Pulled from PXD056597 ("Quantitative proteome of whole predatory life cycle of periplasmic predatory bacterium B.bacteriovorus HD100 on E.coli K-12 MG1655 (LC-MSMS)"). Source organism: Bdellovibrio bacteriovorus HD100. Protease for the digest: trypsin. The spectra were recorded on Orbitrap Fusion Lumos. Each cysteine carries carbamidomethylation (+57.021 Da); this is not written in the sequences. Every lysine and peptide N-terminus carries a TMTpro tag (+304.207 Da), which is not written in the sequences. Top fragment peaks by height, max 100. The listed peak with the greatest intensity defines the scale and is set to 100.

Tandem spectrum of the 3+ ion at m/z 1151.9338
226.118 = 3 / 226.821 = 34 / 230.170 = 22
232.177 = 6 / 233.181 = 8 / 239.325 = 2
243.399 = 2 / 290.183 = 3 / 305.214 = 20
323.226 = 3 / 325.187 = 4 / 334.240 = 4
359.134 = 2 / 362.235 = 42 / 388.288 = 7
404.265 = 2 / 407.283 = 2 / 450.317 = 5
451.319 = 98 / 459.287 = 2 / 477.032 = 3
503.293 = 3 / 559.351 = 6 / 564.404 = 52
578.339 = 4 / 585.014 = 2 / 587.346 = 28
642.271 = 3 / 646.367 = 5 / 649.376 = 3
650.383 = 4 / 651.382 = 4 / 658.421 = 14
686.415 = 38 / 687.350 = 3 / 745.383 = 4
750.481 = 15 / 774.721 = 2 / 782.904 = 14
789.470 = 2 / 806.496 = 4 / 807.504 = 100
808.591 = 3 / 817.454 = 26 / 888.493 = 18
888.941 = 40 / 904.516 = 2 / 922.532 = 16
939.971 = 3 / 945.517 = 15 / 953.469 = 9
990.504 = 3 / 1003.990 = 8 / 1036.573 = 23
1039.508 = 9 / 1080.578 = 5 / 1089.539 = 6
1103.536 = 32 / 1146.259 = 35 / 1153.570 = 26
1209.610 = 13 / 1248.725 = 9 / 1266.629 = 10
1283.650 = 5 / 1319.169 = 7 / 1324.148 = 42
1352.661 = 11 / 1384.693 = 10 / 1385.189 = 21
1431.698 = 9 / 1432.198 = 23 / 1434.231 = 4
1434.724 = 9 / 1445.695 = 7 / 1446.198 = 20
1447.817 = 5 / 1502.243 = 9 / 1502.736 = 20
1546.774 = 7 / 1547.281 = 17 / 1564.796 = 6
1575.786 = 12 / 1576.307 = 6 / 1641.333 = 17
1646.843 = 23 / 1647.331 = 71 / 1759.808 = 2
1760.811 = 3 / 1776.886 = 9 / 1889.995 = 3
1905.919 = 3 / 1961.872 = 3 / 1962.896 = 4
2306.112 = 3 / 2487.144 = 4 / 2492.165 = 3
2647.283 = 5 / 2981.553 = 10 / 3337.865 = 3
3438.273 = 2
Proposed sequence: GPQVMAGYWNRPDETAQVLNDGWLK - 99%
PTMs: only the fixed ones; Elemental formula: C143[13C]14H239N37[15N]4O44S; Calculated monoisotopic mass: 3452.7796 Da; Precursor error: -0.0 ppm; Intensity explained: 71%; Bonds covered: 20 of 24; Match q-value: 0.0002; Protein match: Long-chain-fatty-acid--CoA ligase (fadD, Q6MM42); Protein's organism: Bdellovibrio bacteriovorus; Neutral mass: 3452.780 Da
Peaks accounted for: 451.319 (y1) | 564.404 (y2) | 750.481 (y3) | 807.504 (y4) | 922.532 (y5) | 1036.573 (y6) | 1248.725 (y8) | 1447.817 (y10) | 1889.995 (y14) | 1080.578 (y16^2+) | 1283.650 (y19^2+) | 1319.169 (y20^2+) | 1384.693 (y21^2+) | 1434.231 (y22^2+) | 1546.774 (y24^2+) | 362.235 (b1) | 459.287 (b2) | 587.346 (b3) | 686.415 (b4) | 817.454 (b5) | 888.493 (b6) | 945.517 (b7) | 1564.796 (b11) | 782.904 (b11^2+) | 1776.886 (b13) | 888.941 (b13^2+) | 1905.919 (b14) | 953.469 (b14^2+) | 1003.990 (b15^2+) | 1039.508 (b16^2+) | 1103.536 (b17^2+) | 1209.610 (b19^2+) | 1266.629 (b20^2+) | 2647.283 (b21) | 1324.148 (b21^2+) | 1352.661 (b22^2+) | 1445.695 (b23^2+) | 1502.243 (b24^2+) | 904.516 (y5-H2O) | 334.240 (a1) | 559.351 (a3) | 658.421 (a4) | 1146.259 (p-NH3^3+) | 226.118 (internal PQ) | 325.187 (internal PQV) | 359.134 (internal DGW) | 642.271 (internal PDETAQ) | 305.214 (whole tag) | 1385.189 (y21^2+ 13C) | 1434.724 (y22^2+ 13C) | 1446.198 (b23^2+ 13C) | 1502.736 (b24^2+ 13C) | 1547.281 (y24^2+ 13C)